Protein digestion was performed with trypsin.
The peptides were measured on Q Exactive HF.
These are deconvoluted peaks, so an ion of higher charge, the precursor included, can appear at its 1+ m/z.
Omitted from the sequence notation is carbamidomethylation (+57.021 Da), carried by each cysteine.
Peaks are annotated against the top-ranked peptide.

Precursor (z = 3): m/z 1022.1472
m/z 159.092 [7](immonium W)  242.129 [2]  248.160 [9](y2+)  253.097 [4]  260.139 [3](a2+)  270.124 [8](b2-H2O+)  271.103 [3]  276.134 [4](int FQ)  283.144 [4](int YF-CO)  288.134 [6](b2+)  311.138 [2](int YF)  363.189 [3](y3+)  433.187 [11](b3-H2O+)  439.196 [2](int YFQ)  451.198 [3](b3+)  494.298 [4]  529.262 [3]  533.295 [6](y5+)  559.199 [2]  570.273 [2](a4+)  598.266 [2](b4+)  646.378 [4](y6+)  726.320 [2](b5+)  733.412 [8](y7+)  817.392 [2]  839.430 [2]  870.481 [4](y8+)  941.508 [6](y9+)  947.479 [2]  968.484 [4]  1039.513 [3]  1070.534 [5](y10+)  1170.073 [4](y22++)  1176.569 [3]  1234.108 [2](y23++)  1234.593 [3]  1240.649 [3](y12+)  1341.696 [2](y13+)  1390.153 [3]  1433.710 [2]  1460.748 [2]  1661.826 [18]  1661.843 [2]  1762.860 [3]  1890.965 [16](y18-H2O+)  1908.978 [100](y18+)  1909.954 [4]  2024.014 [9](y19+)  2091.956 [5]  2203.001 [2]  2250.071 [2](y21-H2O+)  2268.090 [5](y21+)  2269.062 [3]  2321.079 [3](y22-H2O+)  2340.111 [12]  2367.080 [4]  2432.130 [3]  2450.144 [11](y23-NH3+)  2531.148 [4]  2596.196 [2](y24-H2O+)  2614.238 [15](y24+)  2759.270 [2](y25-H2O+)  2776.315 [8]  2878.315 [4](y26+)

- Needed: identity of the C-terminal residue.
  K, lysine.

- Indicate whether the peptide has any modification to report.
  Negative.

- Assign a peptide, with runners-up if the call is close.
  #1 WTYFQAEDDPGREQTGLEAHSLGLDTK (99%)

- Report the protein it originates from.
  Terpene cyclase/mutase family member (Lss, G3H8Y0), residues 37 to 63.

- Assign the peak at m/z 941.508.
  Peak at m/z 941.508, assigned y9+: the last 9 residues (AHSLGLDTK), charge 1+.